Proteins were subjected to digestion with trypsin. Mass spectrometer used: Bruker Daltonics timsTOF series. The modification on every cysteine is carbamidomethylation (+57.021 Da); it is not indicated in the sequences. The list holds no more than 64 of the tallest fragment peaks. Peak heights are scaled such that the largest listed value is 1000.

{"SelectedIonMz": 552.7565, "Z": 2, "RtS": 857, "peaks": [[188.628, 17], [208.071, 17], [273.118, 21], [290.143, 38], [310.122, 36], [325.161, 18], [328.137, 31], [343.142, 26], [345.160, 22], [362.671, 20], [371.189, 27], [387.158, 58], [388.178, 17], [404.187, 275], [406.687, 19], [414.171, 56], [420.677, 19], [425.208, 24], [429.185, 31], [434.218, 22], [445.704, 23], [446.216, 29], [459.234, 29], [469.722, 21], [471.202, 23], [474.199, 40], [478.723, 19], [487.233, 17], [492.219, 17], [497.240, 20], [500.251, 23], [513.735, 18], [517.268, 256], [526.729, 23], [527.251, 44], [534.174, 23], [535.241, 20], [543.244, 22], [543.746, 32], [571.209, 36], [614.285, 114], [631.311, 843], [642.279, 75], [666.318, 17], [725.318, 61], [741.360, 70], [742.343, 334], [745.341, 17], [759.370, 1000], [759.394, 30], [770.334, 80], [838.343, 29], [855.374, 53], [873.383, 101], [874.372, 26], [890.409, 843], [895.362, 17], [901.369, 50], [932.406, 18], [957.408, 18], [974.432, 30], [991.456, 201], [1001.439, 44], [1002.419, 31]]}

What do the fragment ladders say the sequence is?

The uncharged mass of the precursor at m/z 552.7565 (2+) is 1103.498 Da.

Take water plus a proton (19.018) as the start and read the y series from the C-terminus:
y2 290.143: +271.125 = a gap consistent with D + R
y3 404.187: +114.044 = N
y4 517.268: +113.081 = L/I
y5 631.311: +114.043 = N
y6 759.370: +128.059 = Q
y7 890.409: +131.039 = M
y8 991.456: +101.047 = T
Gap between the last y ion and the whole peptide (MH+): 113.05 = A with the terminal +42.01

These singly charged ions give only part of the sequence: (ac)-ATMQNLN[gap 271.125]. I and L are not distinguished.

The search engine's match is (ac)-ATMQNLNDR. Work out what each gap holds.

Gap 271.125 -> DR (271.128)
Peptide mass: 1103.503 Da (calculated).

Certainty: 0.85
Peak annotations: {"y2 +DR": 290.143, "y3 +N": 404.187, "y4 +L": 517.268, "y5 +N": 631.311, "y6 +Q": 759.370, "y7 +M": 890.409, "y7++": 445.704, "y8 +T": 991.456, "b4": 474.199, "y2-NH3": 273.118, "y3-NH3": 387.158, "y5-NH3": 614.285, "y6-H2O": 741.360, "y6-NH3": 742.343, "y7-NH3": 873.383, "y8-NH3": 974.432, "b5-NH3": 571.209, "prec-H2O++": 543.746, "MQNL internal": 487.233}